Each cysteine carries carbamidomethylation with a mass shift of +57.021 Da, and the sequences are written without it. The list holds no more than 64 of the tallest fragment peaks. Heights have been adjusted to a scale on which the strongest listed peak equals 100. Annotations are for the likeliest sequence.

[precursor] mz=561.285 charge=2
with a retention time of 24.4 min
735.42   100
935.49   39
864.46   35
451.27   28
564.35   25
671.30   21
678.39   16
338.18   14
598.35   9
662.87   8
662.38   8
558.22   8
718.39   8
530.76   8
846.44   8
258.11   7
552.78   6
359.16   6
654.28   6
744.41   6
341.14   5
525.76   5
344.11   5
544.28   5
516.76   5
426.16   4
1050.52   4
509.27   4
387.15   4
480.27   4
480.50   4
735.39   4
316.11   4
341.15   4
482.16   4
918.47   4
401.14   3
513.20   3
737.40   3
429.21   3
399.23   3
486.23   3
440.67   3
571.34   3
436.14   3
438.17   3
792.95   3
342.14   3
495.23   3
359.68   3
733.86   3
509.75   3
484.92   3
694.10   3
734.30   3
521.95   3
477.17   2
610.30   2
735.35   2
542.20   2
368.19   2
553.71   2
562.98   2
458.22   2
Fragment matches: 258.11: b3, 338.18: y2, 359.16: a4, 387.15: b4, 426.16: b5-H2O, 451.27: y3, 516.76: y9-H2O++, 525.76: y9++, 552.78: parent-NH3++, 558.22: b6, 564.35: y4, 654.28: b7-NH3, 671.30: b7, 678.39: y5, 718.39: y6-NH3, 735.42: y6, 846.44: y7-H2O, 864.46: y7, 918.47: y8-NH3, 935.49: y8, 1050.52: y9
Hits:
#1 ADAEGNLIYR, very strong, 99%
Mods: none
Explained intensity: 69%
Protein: Succinyl-CoA:3-ketoacid-coenzyme A transferase subunit A (CCNA_00206, A0A0H3C5D7)
Position in protein: 161-170
Protein's organism: Caulobacter vibrioides
Neutral mass: 1120.555 Da

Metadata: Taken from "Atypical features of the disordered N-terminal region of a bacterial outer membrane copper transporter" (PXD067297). Species of origin: Caulobacter vibrioides NA1000. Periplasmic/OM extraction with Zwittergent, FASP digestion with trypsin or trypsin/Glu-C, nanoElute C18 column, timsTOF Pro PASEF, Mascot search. Sample details: strain: NA1000; medium: PYE. Proteins were digested with trypsin. The mass spectrometer was timsTOF Pro.